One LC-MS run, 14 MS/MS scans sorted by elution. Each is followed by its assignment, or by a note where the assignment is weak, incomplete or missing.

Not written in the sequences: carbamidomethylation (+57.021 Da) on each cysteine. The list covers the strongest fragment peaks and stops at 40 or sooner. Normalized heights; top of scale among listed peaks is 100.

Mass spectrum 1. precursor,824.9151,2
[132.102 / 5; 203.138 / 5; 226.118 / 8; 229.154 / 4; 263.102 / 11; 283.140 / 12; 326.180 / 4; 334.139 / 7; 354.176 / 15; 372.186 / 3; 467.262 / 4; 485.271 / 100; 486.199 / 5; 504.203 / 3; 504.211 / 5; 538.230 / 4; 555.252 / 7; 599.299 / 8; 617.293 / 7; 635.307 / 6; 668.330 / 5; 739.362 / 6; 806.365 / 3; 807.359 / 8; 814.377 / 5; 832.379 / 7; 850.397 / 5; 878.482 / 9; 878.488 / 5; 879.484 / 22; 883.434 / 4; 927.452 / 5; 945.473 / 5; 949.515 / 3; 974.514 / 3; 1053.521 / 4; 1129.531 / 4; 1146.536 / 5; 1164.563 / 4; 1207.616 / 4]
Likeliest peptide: FDASTINTISNPGAGAL [probable]
Mass error: +3.2 ppm | Matched intensity: 62% | Cleavages seen: 7 of 16 | Peptide ends: one end was not made by the enzyme
Fragment ions:
[132.102 / 5 (y1); 203.138 / 5 (y2); 226.118 / 8 (internal PGA); 229.154 / 4 (none); 263.102 / 11 (b2); 283.140 / 12 (internal PGAG); 326.180 / 4 (none); 334.139 / 7 (b3); 354.176 / 15 (internal PGAGA); 372.186 / 3 (none); 467.262 / 4 (none); 485.271 / 100 (y6); 486.199 / 5 (none); 504.203 / 3 (none); 504.211 / 5 (b5-H2O); 538.230 / 4 (none); 555.252 / 7 (none); 599.299 / 8 (none); 617.293 / 7 (b6-H2O); 635.307 / 6 (b6); 668.330 / 5 (y8-H2O); 739.362 / 6 (none); 806.365 / 3 (none); 807.359 / 8 (none); 814.377 / 5 (none); 832.379 / 7 (b8-H2O); 850.397 / 5 (b8); 878.482 / 9 (none); 878.488 / 5 (none); 879.484 / 22 (none); 883.434 / 4 (none); 927.452 / 5 (none); 945.473 / 5 (b9-H2O); 949.515 / 3 (none); 974.514 / 3 (none); 1053.521 / 4 (none); 1129.531 / 4 (none); 1146.536 / 5 (b11-H2O); 1164.563 / 4 (b11); 1207.616 / 4 (none)]

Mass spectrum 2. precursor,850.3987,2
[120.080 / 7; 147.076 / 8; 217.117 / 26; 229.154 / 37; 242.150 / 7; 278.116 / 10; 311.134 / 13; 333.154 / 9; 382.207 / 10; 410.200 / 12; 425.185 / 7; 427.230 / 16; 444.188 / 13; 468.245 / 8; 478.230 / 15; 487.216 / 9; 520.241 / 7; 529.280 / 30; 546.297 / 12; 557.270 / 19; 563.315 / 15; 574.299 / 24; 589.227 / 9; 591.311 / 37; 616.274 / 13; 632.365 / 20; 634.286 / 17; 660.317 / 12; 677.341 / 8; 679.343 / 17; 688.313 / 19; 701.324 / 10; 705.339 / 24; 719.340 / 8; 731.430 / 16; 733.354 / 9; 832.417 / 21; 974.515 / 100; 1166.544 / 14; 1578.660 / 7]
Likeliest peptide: EQYLGTGSGQPNYSAK [uncertain]
Fragment ions:
[120.080 / 7 (none); 147.076 / 8 (none); 217.117 / 26 (none); 229.154 / 37 (none); 242.150 / 7 (none); 278.116 / 10 (none); 311.134 / 13 (none); 333.154 / 9 (none); 382.207 / 10 (none); 410.200 / 12 (none); 425.185 / 7 (none); 427.230 / 16 (none); 444.188 / 13 (none); 468.245 / 8 (y4); 478.230 / 15 (none); 487.216 / 9 (none); 520.241 / 7 (none); 529.280 / 30 (none); 546.297 / 12 (none); 557.270 / 19 (none); 563.315 / 15 (none); 574.299 / 24 (none); 589.227 / 9 (none); 591.311 / 37 (none); 616.274 / 13 (none); 632.365 / 20 (none); 634.286 / 17 (none); 660.317 / 12 (none); 677.341 / 8 (none); 679.343 / 17 (y6); 688.313 / 19 (none); 701.324 / 10 (none); 705.339 / 24 (none); 719.340 / 8 (none); 731.430 / 16 (none); 733.354 / 9 (none); 832.417 / 21 (none); 974.515 / 100 (none); 1166.544 / 14 (y12); 1578.660 / 7 (none)]

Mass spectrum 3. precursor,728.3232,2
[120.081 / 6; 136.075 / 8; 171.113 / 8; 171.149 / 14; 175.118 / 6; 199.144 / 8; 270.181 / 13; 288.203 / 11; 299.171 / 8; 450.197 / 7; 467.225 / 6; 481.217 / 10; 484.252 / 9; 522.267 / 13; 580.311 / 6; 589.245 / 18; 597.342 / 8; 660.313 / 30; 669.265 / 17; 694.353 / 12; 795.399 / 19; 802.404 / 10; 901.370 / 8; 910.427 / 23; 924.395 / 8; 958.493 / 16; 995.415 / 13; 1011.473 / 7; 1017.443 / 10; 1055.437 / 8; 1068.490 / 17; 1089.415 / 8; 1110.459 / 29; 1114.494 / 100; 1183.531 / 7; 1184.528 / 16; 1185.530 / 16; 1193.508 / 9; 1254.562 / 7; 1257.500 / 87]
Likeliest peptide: EAADGTDTYELNR selected as M+1 [secure]
Matched intensity: 22% | Cleavages seen: 8 of 12
Fragment ions:
[120.081 / 6 (none); 136.075 / 8 (Y immonium); 171.113 / 8 (none); 171.149 / 14 (none); 175.118 / 6 (y1); 199.144 / 8 (none); 270.181 / 13 (none); 288.203 / 11 (none); 299.171 / 8 (none); 450.197 / 7 (none); 467.225 / 6 (none); 481.217 / 10 (none); 484.252 / 9 (none); 522.267 / 13 (none); 580.311 / 6 (none); 589.245 / 18 (none); 597.342 / 8 (none); 660.313 / 30 (none); 669.265 / 17 (none); 694.353 / 12 (y5); 795.399 / 19 (y6); 802.404 / 10 (none); 901.370 / 8 (none); 910.427 / 23 (y7); 924.395 / 8 (none); 958.493 / 16 (none); 995.415 / 13 (none); 1011.473 / 7 (y8); 1017.443 / 10 (none); 1055.437 / 8 (none); 1068.490 / 17 (y9); 1089.415 / 8 (none); 1110.459 / 29 (none); 1114.494 / 100 (none); 1183.531 / 7 (y10); 1184.528 / 16 (y10 13C); 1185.530 / 16 (y10 13C2); 1193.508 / 9 (none); 1254.562 / 7 (y11); 1257.500 / 87 (none)]

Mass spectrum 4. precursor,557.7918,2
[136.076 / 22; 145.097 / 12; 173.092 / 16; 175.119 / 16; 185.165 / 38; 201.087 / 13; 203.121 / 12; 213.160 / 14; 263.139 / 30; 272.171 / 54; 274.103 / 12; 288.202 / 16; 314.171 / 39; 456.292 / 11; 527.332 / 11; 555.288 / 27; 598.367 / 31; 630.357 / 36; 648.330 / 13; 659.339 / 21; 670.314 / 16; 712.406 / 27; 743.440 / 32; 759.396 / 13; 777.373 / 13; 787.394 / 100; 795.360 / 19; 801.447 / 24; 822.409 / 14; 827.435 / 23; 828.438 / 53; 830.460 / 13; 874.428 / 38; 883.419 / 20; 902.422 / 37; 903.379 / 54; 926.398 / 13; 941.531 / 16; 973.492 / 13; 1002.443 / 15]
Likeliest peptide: IVDPSAEDLR [favoured]
Fragment ions:
[136.076 / 22 (none); 145.097 / 12 (none); 173.092 / 16 (none); 175.119 / 16 (y1); 185.165 / 38 (a2); 201.087 / 13 (none); 203.121 / 12 (none); 213.160 / 14 (b2); 263.139 / 30 (none); 272.171 / 54 (none); 274.103 / 12 (none); 288.202 / 16 (y2); 314.171 / 39 (none); 456.292 / 11 (none); 527.332 / 11 (none); 555.288 / 27 (none); 598.367 / 31 (none); 630.357 / 36 (none); 648.330 / 13 (none); 659.339 / 21 (none); 670.314 / 16 (none); 712.406 / 27 (none); 743.440 / 32 (none); 759.396 / 13 (none); 777.373 / 13 (none); 787.394 / 100 (y7); 795.360 / 19 (none); 801.447 / 24 (none); 822.409 / 14 (none); 827.435 / 23 (none); 828.438 / 53 (none); 830.460 / 13 (none); 874.428 / 38 (none); 883.419 / 20 (none); 902.422 / 37 (y8); 903.379 / 54 (none); 926.398 / 13 (none); 941.531 / 16 (none); 973.492 / 13 (none); 1002.443 / 15 (none)]

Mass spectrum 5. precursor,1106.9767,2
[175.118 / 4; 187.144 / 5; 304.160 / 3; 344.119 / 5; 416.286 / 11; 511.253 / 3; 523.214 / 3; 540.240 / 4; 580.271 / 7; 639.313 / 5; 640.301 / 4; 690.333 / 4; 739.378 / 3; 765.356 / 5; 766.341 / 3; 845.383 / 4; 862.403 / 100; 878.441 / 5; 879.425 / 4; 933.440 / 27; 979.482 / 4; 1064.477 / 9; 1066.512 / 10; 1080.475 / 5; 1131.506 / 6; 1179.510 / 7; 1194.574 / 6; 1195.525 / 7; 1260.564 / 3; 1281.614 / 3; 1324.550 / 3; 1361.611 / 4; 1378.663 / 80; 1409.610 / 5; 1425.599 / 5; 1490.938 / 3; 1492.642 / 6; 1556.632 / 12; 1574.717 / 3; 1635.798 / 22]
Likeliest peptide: TIGGNDVM[Oxidation]TEDMAPGQFEER [favoured]; alternatively TIGGNDVMTEDM[Oxidation]APGQFEER [outside chance]
Localization is not certain.
Fragment ions, taking the likeliest candidate:
[175.118 / 4 (y1); 187.144 / 5 (a2); 304.160 / 3 (y2); 344.119 / 5 (internal GGND); 416.286 / 11 (none); 511.253 / 3 (none); 523.214 / 3 (none); 540.240 / 4 (b6-H2O); 580.271 / 7 (y4); 639.313 / 5 (b7-H2O); 640.301 / 4 (none); 690.333 / 4 (none); 739.378 / 3 (none); 765.356 / 5 (y6); 766.341 / 3 (none); 845.383 / 4 (y7-NH3); 862.403 / 100 (y7); 878.441 / 5 (none); 879.425 / 4 (none); 933.440 / 27 (y8); 979.482 / 4 (none); 1064.477 / 9 (y9); 1066.512 / 10 (none); 1080.475 / 5 (none); 1131.506 / 6 (none); 1179.510 / 7 (y10); 1194.574 / 6 (none); 1195.525 / 7 (none); 1260.564 / 3 (none); 1281.614 / 3 (none); 1324.550 / 3 (none); 1361.611 / 4 (none); 1378.663 / 80 (none); 1409.610 / 5 (y12); 1425.599 / 5 (none); 1490.938 / 3 (none); 1492.642 / 6 (y13-CH4SO); 1556.632 / 12 (y13); 1574.717 / 3 (none); 1635.798 / 22 (none)]

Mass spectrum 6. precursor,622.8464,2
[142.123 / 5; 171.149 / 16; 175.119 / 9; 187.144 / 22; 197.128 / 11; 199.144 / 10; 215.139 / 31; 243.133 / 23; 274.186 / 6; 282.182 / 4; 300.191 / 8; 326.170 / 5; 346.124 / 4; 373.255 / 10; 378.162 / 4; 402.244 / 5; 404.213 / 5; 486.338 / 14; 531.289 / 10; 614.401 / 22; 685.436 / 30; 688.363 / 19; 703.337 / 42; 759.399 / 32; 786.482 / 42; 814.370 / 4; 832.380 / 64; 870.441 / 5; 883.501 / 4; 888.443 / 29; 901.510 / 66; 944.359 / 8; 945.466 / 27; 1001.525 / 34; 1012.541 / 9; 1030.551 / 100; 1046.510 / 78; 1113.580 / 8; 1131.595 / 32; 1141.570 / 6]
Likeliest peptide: LTEDTAQIVVR [secure]
Mass error: +0.8 ppm | Matched intensity: 52% | Cleavages seen: 10 of 10 | Peptide ends: one end was not made by the enzyme
Fragment ions:
[142.123 / 5 (none); 171.149 / 16 (internal VV-CO); 175.119 / 9 (y1); 187.144 / 22 (a2); 197.128 / 11 (b2-H2O); 199.144 / 10 (internal VV); 215.139 / 31 (b2); 243.133 / 23 (none); 274.186 / 6 (y2); 282.182 / 4 (none); 300.191 / 8 (none); 326.170 / 5 (b3-H2O); 346.124 / 4 (internal TED); 373.255 / 10 (y3); 378.162 / 4 (none); 402.244 / 5 (none); 404.213 / 5 (none); 486.338 / 14 (y4); 531.289 / 10 (none); 614.401 / 22 (y5); 685.436 / 30 (y6); 688.363 / 19 (none); 703.337 / 42 (none); 759.399 / 32 (none); 786.482 / 42 (y7); 814.370 / 4 (none); 832.380 / 64 (none); 870.441 / 5 (none); 883.501 / 4 (y8-H2O); 888.443 / 29 (none); 901.510 / 66 (y8); 944.359 / 8 (none); 945.466 / 27 (none); 1001.525 / 34 (none); 1012.541 / 9 (y9-H2O); 1030.551 / 100 (y9); 1046.510 / 78 (none); 1113.580 / 8 (y10-H2O); 1131.595 / 32 (y10); 1141.570 / 6 (none)]

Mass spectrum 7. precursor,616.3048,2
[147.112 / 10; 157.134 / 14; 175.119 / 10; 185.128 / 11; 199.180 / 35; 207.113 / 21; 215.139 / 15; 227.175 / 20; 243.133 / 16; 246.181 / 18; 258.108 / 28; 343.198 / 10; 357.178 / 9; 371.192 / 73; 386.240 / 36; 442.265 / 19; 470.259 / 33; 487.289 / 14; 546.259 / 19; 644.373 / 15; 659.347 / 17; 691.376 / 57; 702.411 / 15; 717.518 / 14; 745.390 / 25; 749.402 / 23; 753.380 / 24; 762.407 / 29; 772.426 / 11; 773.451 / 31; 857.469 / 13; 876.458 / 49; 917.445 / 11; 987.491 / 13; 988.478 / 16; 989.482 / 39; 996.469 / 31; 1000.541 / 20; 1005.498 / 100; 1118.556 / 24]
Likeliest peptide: IEGCLLGQGER [favoured]
Fragment ions:
[147.112 / 10 (none); 157.134 / 14 (none); 175.119 / 10 (y1); 185.128 / 11 (none); 199.180 / 35 (none); 207.113 / 21 (none); 215.139 / 15 (a2); 227.175 / 20 (none); 243.133 / 16 (b2); 246.181 / 18 (none); 258.108 / 28 (none); 343.198 / 10 (none); 357.178 / 9 (none); 371.192 / 73 (none); 386.240 / 36 (none); 442.265 / 19 (none); 470.259 / 33 (none); 487.289 / 14 (none); 546.259 / 19 (y5); 644.373 / 15 (none); 659.347 / 17 (y6); 691.376 / 57 (none); 702.411 / 15 (none); 717.518 / 14 (none); 745.390 / 25 (none); 749.402 / 23 (none); 753.380 / 24 (none); 762.407 / 29 (none); 772.426 / 11 (y7); 773.451 / 31 (none); 857.469 / 13 (none); 876.458 / 49 (none); 917.445 / 11 (none); 987.491 / 13 (none); 988.478 / 16 (none); 989.482 / 39 (y9); 996.469 / 31 (none); 1000.541 / 20 (none); 1005.498 / 100 (none); 1118.556 / 24 (none)]

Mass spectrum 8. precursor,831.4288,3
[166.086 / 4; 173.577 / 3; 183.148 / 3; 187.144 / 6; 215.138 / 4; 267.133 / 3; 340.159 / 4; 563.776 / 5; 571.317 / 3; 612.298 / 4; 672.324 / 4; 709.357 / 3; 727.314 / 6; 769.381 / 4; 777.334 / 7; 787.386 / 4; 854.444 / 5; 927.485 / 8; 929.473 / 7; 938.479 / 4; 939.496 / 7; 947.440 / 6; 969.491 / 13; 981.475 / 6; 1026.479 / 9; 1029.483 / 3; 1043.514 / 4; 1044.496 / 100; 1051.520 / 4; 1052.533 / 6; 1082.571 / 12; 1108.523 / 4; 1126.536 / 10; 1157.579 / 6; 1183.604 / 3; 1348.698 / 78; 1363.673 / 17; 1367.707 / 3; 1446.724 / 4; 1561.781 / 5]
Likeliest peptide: VVTVNGSEPQNPLLPGLTNEN[Deamidated]GGGK [outside chance]; alternatively VVTVNGSEPQNPLLPGLTN[Deamidated]ENGGGK [outside chance]
Localization is not certain.
Fragment ions, taking the likeliest candidate:
[166.086 / 4 (none); 173.577 / 3 (none); 183.148 / 3 (none); 187.144 / 6 (none); 215.138 / 4 (none); 267.133 / 3 (none); 340.159 / 4 (internal PQN); 563.776 / 5 (none); 571.317 / 3 (none); 612.298 / 4 (internal PGLTNE); 672.324 / 4 (none); 709.357 / 3 (none); 727.314 / 6 (none); 769.381 / 4 (b8-NH3); 777.334 / 7 (y8); 787.386 / 4 (none); 854.444 / 5 (none); 927.485 / 8 (none); 929.473 / 7 (none); 938.479 / 4 (none); 939.496 / 7 (none); 947.440 / 6 (y10); 969.491 / 13 (none); 981.475 / 6 (y20-H2O²⁺); 1026.479 / 9 (y11-H2O); 1029.483 / 3 (none); 1043.514 / 4 (none); 1044.496 / 100 (y11); 1051.520 / 4 (none); 1052.533 / 6 (none); 1082.571 / 12 (none); 1108.523 / 4 (b11-NH3); 1126.536 / 10 (none); 1157.579 / 6 (y12); 1183.604 / 3 (none); 1348.698 / 78 (none); 1363.673 / 17 (none); 1367.707 / 3 (y14); 1446.724 / 4 (none); 1561.781 / 5 (none)]

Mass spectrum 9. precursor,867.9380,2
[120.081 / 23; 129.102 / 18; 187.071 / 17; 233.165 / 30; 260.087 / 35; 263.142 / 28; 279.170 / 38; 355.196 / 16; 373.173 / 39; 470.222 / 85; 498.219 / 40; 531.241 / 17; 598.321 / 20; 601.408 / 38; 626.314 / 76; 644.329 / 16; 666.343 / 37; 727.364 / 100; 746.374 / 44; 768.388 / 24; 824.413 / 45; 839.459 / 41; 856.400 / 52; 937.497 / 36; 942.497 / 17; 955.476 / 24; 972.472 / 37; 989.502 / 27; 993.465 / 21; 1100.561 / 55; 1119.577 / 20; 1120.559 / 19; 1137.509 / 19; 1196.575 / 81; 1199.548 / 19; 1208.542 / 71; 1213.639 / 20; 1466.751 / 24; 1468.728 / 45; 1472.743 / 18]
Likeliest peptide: IYPGSVEPVSAISGDLM [probable]
Mass error: +4.0 ppm | Matched intensity: 15% | Cleavages seen: 5 of 16 | Peptide ends: one end was not made by the enzyme
Fragment ions:
[120.081 / 23 (none); 129.102 / 18 (none); 187.071 / 17 (none); 233.165 / 30 (none); 260.087 / 35 (none); 263.142 / 28 (y2); 279.170 / 38 (none); 355.196 / 16 (none); 373.173 / 39 (none); 470.222 / 85 (none); 498.219 / 40 (none); 531.241 / 17 (none); 598.321 / 20 (none); 601.408 / 38 (none); 626.314 / 76 (none); 644.329 / 16 (none); 666.343 / 37 (none); 727.364 / 100 (none); 746.374 / 44 (b7); 768.388 / 24 (none); 824.413 / 45 (none); 839.459 / 41 (none); 856.400 / 52 (none); 937.497 / 36 (none); 942.497 / 17 (b9); 955.476 / 24 (none); 972.472 / 37 (none); 989.502 / 27 (y10); 993.465 / 21 (none); 1100.561 / 55 (b11); 1119.577 / 20 (none); 1120.559 / 19 (none); 1137.509 / 19 (none); 1196.575 / 81 (none); 1199.548 / 19 (none); 1208.542 / 71 (none); 1213.639 / 20 (b12); 1466.751 / 24 (none); 1468.728 / 45 (none); 1472.743 / 18 (b15)]

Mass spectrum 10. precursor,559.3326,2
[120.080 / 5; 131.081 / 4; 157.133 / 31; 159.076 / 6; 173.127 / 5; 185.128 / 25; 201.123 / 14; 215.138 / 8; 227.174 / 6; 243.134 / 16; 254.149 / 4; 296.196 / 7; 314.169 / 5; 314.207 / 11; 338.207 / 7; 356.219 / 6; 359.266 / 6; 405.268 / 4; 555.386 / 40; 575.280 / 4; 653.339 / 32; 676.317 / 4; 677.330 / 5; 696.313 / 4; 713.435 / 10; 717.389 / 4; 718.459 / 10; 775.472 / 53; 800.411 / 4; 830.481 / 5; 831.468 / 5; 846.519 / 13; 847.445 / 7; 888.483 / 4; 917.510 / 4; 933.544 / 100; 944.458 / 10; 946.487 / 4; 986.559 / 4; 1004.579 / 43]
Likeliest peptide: IASAGYPVVLK [secure]
Mass error: -3.3 ppm | Matched intensity: 64% | Cleavages seen: 7 of 10 | Peptide ends: one end was not made by the enzyme
Fragment ions:
[120.080 / 5 (none); 131.081 / 4 (internal AS-CO); 157.133 / 31 (a2); 159.076 / 6 (internal AS); 173.127 / 5 (none); 185.128 / 25 (b2); 201.123 / 14 (none); 215.138 / 8 (none); 227.174 / 6 (none); 243.134 / 16 (none); 254.149 / 4 (b3-H2O); 296.196 / 7 (internal PVV); 314.169 / 5 (none); 314.207 / 11 (none); 338.207 / 7 (none); 356.219 / 6 (none); 359.266 / 6 (y3); 405.268 / 4 (none); 555.386 / 40 (y5); 575.280 / 4 (none); 653.339 / 32 (none); 676.317 / 4 (none); 677.330 / 5 (none); 696.313 / 4 (none); 713.435 / 10 (none); 717.389 / 4 (none); 718.459 / 10 (y6); 775.472 / 53 (y7); 800.411 / 4 (none); 830.481 / 5 (none); 831.468 / 5 (none); 846.519 / 13 (y8); 847.445 / 7 (none); 888.483 / 4 (none); 917.510 / 4 (none); 933.544 / 100 (y9); 944.458 / 10 (none); 946.487 / 4 (none); 986.559 / 4 (y10-H2O); 1004.579 / 43 (y10)]

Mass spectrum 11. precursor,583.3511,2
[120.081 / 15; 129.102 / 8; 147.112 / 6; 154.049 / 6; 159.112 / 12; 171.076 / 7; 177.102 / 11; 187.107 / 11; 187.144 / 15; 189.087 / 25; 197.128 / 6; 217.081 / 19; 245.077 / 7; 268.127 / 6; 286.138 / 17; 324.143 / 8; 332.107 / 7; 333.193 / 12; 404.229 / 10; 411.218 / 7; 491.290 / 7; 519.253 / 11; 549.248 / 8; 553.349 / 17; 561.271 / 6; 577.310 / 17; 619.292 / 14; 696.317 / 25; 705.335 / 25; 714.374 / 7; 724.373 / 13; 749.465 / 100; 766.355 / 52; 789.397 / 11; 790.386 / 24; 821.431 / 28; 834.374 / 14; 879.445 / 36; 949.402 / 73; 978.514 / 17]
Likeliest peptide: TTTLPVPLPAR [uncertain]
Fragment ions:
[120.081 / 15 (none); 129.102 / 8 (none); 147.112 / 6 (none); 154.049 / 6 (none); 159.112 / 12 (none); 171.076 / 7 (none); 177.102 / 11 (none); 187.107 / 11 (none); 187.144 / 15 (none); 189.087 / 25 (none); 197.128 / 6 (none); 217.081 / 19 (none); 245.077 / 7 (none); 268.127 / 6 (none); 286.138 / 17 (b3-H2O); 324.143 / 8 (none); 332.107 / 7 (none); 333.193 / 12 (none); 404.229 / 10 (none); 411.218 / 7 (none); 491.290 / 7 (none); 519.253 / 11 (none); 549.248 / 8 (none); 553.349 / 17 (y5); 561.271 / 6 (none); 577.310 / 17 (none); 619.292 / 14 (none); 696.317 / 25 (none); 705.335 / 25 (none); 714.374 / 7 (none); 724.373 / 13 (none); 749.465 / 100 (y7); 766.355 / 52 (none); 789.397 / 11 (none); 790.386 / 24 (none); 821.431 / 28 (none); 834.374 / 14 (none); 879.445 / 36 (none); 949.402 / 73 (none); 978.514 / 17 (none)]

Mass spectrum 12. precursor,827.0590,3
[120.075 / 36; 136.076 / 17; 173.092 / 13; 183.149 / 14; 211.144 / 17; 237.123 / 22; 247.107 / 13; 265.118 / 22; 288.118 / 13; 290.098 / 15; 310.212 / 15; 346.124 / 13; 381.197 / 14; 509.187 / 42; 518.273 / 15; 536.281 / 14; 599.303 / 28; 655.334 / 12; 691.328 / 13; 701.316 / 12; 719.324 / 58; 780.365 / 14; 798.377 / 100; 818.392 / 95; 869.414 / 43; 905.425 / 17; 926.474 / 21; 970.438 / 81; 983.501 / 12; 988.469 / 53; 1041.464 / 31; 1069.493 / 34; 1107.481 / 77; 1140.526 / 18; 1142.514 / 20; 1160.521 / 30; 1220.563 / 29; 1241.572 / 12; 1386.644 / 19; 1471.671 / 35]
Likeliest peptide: YTEDPIVSSDIVGDPHTSIFDAT [probable]
Mass error: +4.6 ppm | Matched intensity: 58% | Cleavages seen: 9 of 22 | Peptide ends: one end was not made by the enzyme
Fragment ions:
[120.075 / 36 (none); 136.076 / 17 (Y immonium); 173.092 / 13 (y2-H2O); 183.149 / 14 (internal PI-CO); 211.144 / 17 (internal PI); 237.123 / 22 (a2); 247.107 / 13 (b2-H2O); 265.118 / 22 (b2); 288.118 / 13 (y3-H2O); 290.098 / 15 (internal SSD); 310.212 / 15 (internal PIV); 346.124 / 13 (internal TED); 381.197 / 14 (none); 509.187 / 42 (b4); 518.273 / 15 (none); 536.281 / 14 (internal PHTSI); 599.303 / 28 (internal PIVSSD); 655.334 / 12 (none); 691.328 / 13 (a6); 701.316 / 12 (b6-H2O); 719.324 / 58 (b6); 780.365 / 14 (none); 798.377 / 100 (none); 818.392 / 95 (b7); 869.414 / 43 (none); 905.425 / 17 (b8); 926.474 / 21 (none); 970.438 / 81 (none); 983.501 / 12 (none); 988.469 / 53 (y9); 1041.464 / 31 (none); 1069.493 / 34 (none); 1107.481 / 77 (b10); 1140.526 / 18 (none); 1142.514 / 20 (y11-H2O); 1160.521 / 30 (y11); 1220.563 / 29 (b11); 1241.572 / 12 (y12-H2O); 1386.644 / 19 (none); 1471.671 / 35 (none)]

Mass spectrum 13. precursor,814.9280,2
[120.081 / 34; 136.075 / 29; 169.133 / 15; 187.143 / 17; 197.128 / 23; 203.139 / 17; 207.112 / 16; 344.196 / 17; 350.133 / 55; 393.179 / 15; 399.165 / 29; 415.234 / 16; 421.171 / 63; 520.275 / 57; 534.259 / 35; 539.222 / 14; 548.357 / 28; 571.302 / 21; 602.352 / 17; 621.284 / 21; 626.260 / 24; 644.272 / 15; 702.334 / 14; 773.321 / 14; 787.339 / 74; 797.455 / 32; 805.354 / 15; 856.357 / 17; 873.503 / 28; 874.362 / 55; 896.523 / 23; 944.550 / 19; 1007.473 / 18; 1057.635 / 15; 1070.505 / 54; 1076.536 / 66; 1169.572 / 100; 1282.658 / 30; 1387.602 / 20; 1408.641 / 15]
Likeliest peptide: YGRPPMPVDGVLVGTA [favoured]
Fragment ions:
[120.081 / 34 (none); 136.075 / 29 (Y immonium); 169.133 / 15 (none); 187.143 / 17 (none); 197.128 / 23 (none); 203.139 / 17 (none); 207.112 / 16 (none); 344.196 / 17 (none); 350.133 / 55 (none); 393.179 / 15 (none); 399.165 / 29 (none); 415.234 / 16 (none); 421.171 / 63 (none); 520.275 / 57 (none); 534.259 / 35 (none); 539.222 / 14 (none); 548.357 / 28 (none); 571.302 / 21 (b5); 602.352 / 17 (none); 621.284 / 21 (none); 626.260 / 24 (none); 644.272 / 15 (none); 702.334 / 14 (b6); 773.321 / 14 (none); 787.339 / 74 (none); 797.455 / 32 (none); 805.354 / 15 (none); 856.357 / 17 (none); 873.503 / 28 (none); 874.362 / 55 (none); 896.523 / 23 (none); 944.550 / 19 (none); 1007.473 / 18 (none); 1057.635 / 15 (none); 1070.505 / 54 (b10); 1076.536 / 66 (none); 1169.572 / 100 (b11); 1282.658 / 30 (b12); 1387.602 / 20 (none); 1408.641 / 15 (none)]

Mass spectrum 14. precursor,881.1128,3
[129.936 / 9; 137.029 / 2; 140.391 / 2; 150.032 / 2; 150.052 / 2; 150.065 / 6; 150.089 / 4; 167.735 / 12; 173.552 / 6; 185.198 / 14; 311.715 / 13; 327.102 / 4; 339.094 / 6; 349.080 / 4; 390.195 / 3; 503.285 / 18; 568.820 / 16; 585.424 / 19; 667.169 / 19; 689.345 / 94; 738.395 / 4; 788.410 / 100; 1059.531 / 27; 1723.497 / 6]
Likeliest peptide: ANTILEIEVGAVGGEEDGVVGEINEK [uncertain]
Fragment ions:
[129.936 / 9 (none); 137.029 / 2 (none); 140.391 / 2 (none); 150.032 / 2 (none); 150.052 / 2 (none); 150.065 / 6 (none); 150.089 / 4 (none); 167.735 / 12 (none); 173.552 / 6 (none); 185.198 / 14 (none); 311.715 / 13 (none); 327.102 / 4 (none); 339.094 / 6 (none); 349.080 / 4 (none); 390.195 / 3 (y3); 503.285 / 18 (y4); 568.820 / 16 (none); 585.424 / 19 (none); 667.169 / 19 (none); 689.345 / 94 (y6); 738.395 / 4 (b7-NH3); 788.410 / 100 (y7); 1059.531 / 27 (y10); 1723.497 / 6 (none)]

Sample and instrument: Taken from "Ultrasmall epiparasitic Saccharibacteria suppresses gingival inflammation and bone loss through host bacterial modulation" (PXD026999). The sample was obtained from Schaalia odontolytica. Cells grown 24 h in BHI; SDS boiling, freeze-thaw and washes to purify cell walls; mutanolysin release of cell wall proteins; FASP trypsin digestion; C18 cleanup; nanoLC-MS/MS on Orbitrap Fusion. The sample: material: cell wall; medium: brain heart infusion (BHI) broth; time: 24 h growth; extract: mutanolysin-released cell wall proteins. Protease: trypsin. Instrument for these spectra: Orbitrap Fusion.